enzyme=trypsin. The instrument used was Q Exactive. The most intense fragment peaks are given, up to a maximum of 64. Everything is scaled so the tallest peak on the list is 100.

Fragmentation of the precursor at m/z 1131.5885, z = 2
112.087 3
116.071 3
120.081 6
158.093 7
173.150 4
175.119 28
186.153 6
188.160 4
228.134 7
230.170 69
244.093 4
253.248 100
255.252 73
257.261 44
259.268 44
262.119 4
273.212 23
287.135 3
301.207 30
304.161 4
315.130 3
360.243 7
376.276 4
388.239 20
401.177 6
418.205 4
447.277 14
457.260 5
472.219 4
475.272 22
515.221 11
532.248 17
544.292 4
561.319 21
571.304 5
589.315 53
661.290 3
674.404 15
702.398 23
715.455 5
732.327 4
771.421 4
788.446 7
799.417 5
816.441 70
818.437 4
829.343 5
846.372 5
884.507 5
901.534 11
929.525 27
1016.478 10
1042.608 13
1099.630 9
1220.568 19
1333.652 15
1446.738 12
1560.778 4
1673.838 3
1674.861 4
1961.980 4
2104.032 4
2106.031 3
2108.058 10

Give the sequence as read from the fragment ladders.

The precursor ion at m/z 1131.5885 carries charge 2+, so its neutral mass is 2261.162 Da.

With water plus a proton (19.018) as the starting point, the y ladder from the C-terminus reads:
y1 175.119: +156.101 = R
y2 304.161: +129.042 = a mass that would fit E
y3 418.205: +114.044 = N
y4 532.248: +114.043 = N
y5 661.290: +129.042 = E
y6 732.327: +71.037 = A
y7 846.372: +114.045 = N
y9 1016.478: +170.106 = a mass that would fit A + V, or G + L/I
y11 1220.568: +204.090 = a mass that would fit F + G
y12 1333.652: +113.084 = L/I
y13 1446.738: +113.086 = L/I
y14 1560.778: +114.040 = N
y(n) 1961.980: +401.202 = residues not identified by this step
Between the last y ion and the whole peptide (MH+): 300.19 = A with the terminal +229.16

b-ion ladder, read starting at the N-terminus, from a single proton (1.007):
b1 301.207: +300.200 = A with the terminal +229.16
b2 388.239: +87.032 = S
b3 475.272: +87.033 = S
b4 589.315: +114.043 = N
b5 702.398: +113.083 = L/I
b6 816.441: +114.043 = N
b7 929.525: +113.084 = L/I
b8 1042.608: +113.083 = L/I
b9 1099.630: +57.022 = G

The complement of y 1016.478 lies 147.07 from b 1099.630: F

What the steps support is (+229.16)-ASSNLNLLGF{170.106}NAENN{129.042}R; they leave the rest open. Read L as L or I.

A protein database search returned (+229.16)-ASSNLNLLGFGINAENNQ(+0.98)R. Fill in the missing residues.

170.106 = GI (calculated 170.106)
129.042 = Q(+0.98) (calculated 129.043)
The whole peptide comes to 2261.160 Da, against 2261.162 measured.

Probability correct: 99%
Matched peaks: [(112.087, "immonium R-NH3"), (120.081, "immonium F"), (158.093, "y1-NH3"), (175.119, "y1"), (228.134, "internal NL"), (230.170, "whole tag"), (244.093, "internal EN"), (262.119, "internal GFG"), (273.212, "a1"), (287.135, "y2-NH3"), (301.207, "b1"), (304.161, "y2"), (315.130, "internal NAE"), (360.243, "a2"), (388.239, "b2"), (401.177, "y3-NH3"), (418.205, "y3"), (447.277, "a3"), (457.260, "b3-H2O"), (475.272, "b3"), (515.221, "y4-NH3"), (532.248, "y4"), (561.319, "a4"), (571.304, "b4-H2O"), (589.315, "b4"), (661.290, "y5"), (674.404, "a5"), (702.398, "b5"), (732.327, "y6"), (788.446, "a6"), (799.417, "b6-NH3"), (816.441, "b6"), (829.343, "y7-NH3"), (846.372, "y7"), (901.534, "a7"), (929.525, "b7"), (1016.478, "y9"), (1042.608, "b8"), (1099.630, "b9"), (1220.568, "y11"), (1333.652, "y12"), (1446.738, "y13"), (1560.778, "y14"), (1961.980, "y18")]